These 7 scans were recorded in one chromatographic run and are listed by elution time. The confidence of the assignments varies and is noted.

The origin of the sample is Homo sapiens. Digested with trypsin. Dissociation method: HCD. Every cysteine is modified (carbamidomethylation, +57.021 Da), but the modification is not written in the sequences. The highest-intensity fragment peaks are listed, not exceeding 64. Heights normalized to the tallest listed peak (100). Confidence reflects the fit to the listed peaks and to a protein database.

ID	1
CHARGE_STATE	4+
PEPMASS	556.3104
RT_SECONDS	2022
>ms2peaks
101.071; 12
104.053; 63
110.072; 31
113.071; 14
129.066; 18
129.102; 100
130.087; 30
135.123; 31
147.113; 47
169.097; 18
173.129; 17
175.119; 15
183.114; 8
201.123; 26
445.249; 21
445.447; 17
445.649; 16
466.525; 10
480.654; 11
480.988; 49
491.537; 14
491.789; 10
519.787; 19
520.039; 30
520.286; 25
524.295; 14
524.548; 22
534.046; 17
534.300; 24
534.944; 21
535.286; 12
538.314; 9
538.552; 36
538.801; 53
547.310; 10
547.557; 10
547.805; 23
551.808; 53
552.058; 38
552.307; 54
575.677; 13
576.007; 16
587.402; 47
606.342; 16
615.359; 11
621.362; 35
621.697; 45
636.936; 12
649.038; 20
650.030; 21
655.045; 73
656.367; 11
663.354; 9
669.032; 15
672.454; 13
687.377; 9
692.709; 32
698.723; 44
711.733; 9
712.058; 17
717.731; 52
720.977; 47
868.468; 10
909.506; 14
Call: AGMTHIVREVDRPGSKVNKK
How sure: highly likely
Mods: none; Precursor error: +0.5 ppm; Order not shown by the fragments: I6-K19
Peaks accounted for:
101.07,a2
104.05,immonium M
110.07,immonium H
129.07,b2
129.10,y1-H2O
130.09,y1-NH3
147.11,y1
491.54,y17++++
491.79,y17++++ iso1
524.30,y18++++
524.55,y18++++ iso1
538.55,y19++++
538.80,y19++++ iso1
551.81,p-H2O++++
552.06,p-NH3++++
552.31,p-NH3++++ iso1
575.68,y15+++
576.01,y15+++ iso1
621.36,y16+++
621.70,y16+++ iso1
655.05,y17+++
692.71,b19+++
698.72,y18+++
717.73,y19+++

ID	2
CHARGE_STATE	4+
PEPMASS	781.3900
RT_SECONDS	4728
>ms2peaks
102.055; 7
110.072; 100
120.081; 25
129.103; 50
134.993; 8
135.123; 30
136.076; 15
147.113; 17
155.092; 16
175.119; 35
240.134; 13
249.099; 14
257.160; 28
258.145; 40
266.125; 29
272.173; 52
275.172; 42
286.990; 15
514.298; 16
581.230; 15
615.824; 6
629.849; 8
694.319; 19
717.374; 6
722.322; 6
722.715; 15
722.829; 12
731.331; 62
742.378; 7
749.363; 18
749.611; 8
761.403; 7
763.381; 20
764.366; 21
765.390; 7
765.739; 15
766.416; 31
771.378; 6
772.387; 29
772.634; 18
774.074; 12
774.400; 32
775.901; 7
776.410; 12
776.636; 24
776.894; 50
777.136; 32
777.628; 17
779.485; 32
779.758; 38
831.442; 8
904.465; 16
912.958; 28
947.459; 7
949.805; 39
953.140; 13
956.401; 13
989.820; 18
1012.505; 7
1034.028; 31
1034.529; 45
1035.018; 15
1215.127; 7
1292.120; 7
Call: HQEGEIFDTEKEKYEITEQ[Deamidated]RKIDQK
How sure: about even
Also possible: HQEGEIFDTEKEKYEITEQRKIDQK at M+1, less likely
A deamidated peptide is hard to tell from a heavier isotope of the unmodified one.
Peaks accounted for for the leading candidate:
102.06,immonium E
110.07,immonium H
120.08,immonium F
129.10,y1-H2O
136.08,immonium Y
147.11,y1
249.10,b2-NH3
257.16,y2-H2O
258.15,y2-NH3
266.13,b2
275.17,y2
581.23,b5
694.32,b6
722.32,b12++
761.40,y18+++
776.41,y12++
776.89,p-H2O++++
777.14,p-NH3++++
831.44,y13-H2O++
953.14,y23+++
956.40,b8
1215.13,y19++

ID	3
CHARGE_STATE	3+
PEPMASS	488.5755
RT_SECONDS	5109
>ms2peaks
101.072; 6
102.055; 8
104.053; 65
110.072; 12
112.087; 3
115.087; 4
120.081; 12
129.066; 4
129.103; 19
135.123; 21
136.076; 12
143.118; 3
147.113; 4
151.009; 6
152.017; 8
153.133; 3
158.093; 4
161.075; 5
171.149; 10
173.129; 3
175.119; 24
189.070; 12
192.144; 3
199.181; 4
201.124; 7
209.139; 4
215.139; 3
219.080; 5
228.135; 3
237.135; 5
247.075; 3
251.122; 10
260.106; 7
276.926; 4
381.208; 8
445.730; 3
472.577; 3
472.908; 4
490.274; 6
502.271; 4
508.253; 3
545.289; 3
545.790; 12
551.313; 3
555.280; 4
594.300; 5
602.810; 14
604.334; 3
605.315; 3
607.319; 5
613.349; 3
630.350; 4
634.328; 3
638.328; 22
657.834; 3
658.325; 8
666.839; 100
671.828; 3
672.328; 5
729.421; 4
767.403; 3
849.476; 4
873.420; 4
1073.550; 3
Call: MGANSLERMGLER
How sure: almost certain
Mods: none; Precursor error: +1.8 ppm; Order not shown by the fragments: R8-E12
Peaks accounted for:
101.07,internal-GA-CO
102.06,immonium E
104.05,immonium M
112.09,immonium R-NH3
129.07,internal-GA
158.09,y1-NH3
161.08,a2
173.13,internal-SL-CO
175.12,y1
189.07,b2
201.12,internal-SL
260.11,b3
381.21,y6++
445.73,y7++
502.27,y8++
545.79,y9++
594.30,y10-NH3++
602.81,y10++
638.33,y11++
657.83,y12-H2O++
658.33,y12-NH3++
666.84,y12++
873.42,y7-NH3
1073.55,y9-NH3

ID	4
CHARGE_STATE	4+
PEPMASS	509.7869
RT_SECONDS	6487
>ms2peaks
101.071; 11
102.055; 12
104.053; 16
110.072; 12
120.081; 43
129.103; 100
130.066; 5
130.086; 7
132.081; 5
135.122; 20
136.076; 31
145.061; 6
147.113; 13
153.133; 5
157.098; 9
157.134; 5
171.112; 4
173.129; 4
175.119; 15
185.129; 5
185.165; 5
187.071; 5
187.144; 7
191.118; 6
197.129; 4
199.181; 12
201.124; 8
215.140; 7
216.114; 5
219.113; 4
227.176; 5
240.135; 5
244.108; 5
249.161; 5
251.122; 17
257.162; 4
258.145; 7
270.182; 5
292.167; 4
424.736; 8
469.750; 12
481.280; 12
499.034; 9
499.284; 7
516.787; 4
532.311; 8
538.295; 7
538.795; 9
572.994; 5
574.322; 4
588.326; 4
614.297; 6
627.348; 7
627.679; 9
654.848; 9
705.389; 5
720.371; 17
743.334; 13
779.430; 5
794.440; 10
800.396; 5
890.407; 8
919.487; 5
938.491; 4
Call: [Carbamyl]-IYKKGDIVDIKGMGTVQK
How sure: almost certain
Mods: carbamylation on the N-terminus; Precursor error: +2.4 ppm; Order not shown by the fragments: K3-I7, G12-M13, G14-Q17
Peaks accounted for:
101.07,immonium Q
104.05,immonium M
129.10,a1
130.09,y1-NH3
136.08,immonium Y
147.11,y1
157.10,b1
173.13,internal-TV-CO
201.12,internal-TV
257.16,y2-H2O
258.15,y2-NH3
292.17,a2
424.74,y8++
481.28,y9++
532.31,y5
538.30,b9++
538.80,y10++
572.99,y16+++
588.33,y11++
627.35,y17+++
627.68,y17+++ iso1
720.37,y7

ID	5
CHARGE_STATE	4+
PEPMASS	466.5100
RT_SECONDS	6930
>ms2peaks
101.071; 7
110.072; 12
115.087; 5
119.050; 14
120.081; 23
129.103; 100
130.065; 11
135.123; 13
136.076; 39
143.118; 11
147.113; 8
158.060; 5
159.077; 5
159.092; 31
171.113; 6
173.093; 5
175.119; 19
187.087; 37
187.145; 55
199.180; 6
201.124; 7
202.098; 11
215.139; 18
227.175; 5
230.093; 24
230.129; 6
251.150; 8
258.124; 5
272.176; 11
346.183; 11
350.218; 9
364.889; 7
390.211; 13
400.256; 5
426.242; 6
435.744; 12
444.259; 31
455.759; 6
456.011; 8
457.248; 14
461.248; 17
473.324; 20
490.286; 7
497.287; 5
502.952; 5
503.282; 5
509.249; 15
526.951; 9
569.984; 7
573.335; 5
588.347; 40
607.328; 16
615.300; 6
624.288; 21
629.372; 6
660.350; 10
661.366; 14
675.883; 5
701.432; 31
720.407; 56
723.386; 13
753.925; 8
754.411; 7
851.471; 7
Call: [Carbamyl]-LKAWNDIKKVYASQR
How sure: almost certain
Mods: carbamylation on the N-terminus; Precursor error: -2.9 ppm; Order not shown by the fragments: L1-K2, N5-D6, V10-Y11, S13-Q14
Peaks accounted for:
101.07,immonium Q
129.10,a1
136.08,immonium Y
159.09,immonium W
175.12,y1
364.89,y9+++
390.21,y3
426.24,y7++
461.25,y4
490.29,y8++
503.28,y12+++
526.95,y13+++
661.37,y11++
723.39,y6
754.41,y12++
851.47,y7

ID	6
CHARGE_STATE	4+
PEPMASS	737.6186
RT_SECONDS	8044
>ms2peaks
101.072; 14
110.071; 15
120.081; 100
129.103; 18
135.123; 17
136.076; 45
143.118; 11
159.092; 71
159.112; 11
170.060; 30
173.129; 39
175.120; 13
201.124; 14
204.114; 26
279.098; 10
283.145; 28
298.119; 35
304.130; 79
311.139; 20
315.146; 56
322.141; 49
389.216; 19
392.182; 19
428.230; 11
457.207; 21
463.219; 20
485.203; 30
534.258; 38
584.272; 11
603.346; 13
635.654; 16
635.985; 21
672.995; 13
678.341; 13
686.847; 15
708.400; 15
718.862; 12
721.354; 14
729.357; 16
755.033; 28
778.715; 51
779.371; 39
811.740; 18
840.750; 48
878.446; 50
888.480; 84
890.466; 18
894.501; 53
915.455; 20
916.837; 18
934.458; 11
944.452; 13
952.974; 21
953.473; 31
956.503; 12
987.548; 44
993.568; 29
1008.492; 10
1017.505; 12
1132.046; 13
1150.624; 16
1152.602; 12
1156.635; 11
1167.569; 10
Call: WQLSVATEQPELEGPREGYGGFRGQR
How sure: highly likely
Mods: none; Precursor error: +2.7 ppm; Order not shown by the fragments: W1-Q2, P10-E13, G14-Y19, G20-Q25
Peaks accounted for:
101.07,immonium Q
120.08,immonium F
136.08,immonium Y
159.09,immonium W
173.13,internal-LS-CO
175.12,y1
201.12,internal-LS
298.12,b2-NH3
315.15,b2
389.22,y7++
428.23,b3
635.65,y17+++
635.99,y17+++ iso1
678.34,y18+++
718.86,y13++
721.35,y19+++
755.03,y20+++
778.72,y21+++
811.74,y22+++
840.75,y23+++
878.45,y24+++
915.46,b8
944.45,y17-NH3++
952.97,y17++
953.47,y17++ iso1
1008.49,y18-NH3++
1132.05,y20++
1167.57,y21++

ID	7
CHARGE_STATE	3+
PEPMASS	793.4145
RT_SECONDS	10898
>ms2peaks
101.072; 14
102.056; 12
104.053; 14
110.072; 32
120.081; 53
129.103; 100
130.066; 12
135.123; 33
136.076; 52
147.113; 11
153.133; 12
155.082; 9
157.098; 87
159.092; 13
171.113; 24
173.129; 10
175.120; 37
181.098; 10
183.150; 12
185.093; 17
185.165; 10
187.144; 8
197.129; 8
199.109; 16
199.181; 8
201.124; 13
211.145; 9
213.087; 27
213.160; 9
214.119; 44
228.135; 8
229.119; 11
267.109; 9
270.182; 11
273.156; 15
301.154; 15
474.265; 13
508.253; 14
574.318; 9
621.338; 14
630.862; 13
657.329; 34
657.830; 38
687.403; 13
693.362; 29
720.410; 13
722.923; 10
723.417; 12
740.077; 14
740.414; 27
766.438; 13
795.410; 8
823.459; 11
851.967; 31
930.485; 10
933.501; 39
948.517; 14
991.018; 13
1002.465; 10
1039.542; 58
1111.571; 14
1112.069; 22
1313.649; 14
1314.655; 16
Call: [Carbamyl]-LGSPDYGNSALLSLPGYRPTTR
How sure: highly likely
Mods: carbamylation on the N-terminus; Precursor error: +8.0 ppm; Order not shown by the fragments: S13-R18, P19-T21
Peaks accounted for:
129.10,a1
136.08,immonium Y
155.08,internal-PG
157.10,b1
171.11,internal-PT-CO
173.13,internal-LS-CO
175.12,y1
181.10,internal-PT-H2O
183.15,internal-LP-CO
185.09,internal-SP
199.11,internal-PT
201.12,internal-LS
211.15,internal-LP
213.09,internal-PD
214.12,b2
273.16,a3
301.15,b3
474.27,y4
574.32,y10++
630.86,y11++
687.40,y12++
693.36,y19+++
722.92,y13++
766.44,y14++
823.46,y15++
851.97,y16++
930.49,y8-NH3
933.50,y17++
991.02,y18++
1039.54,y19++
1111.57,y21++
1112.07,y21++ iso1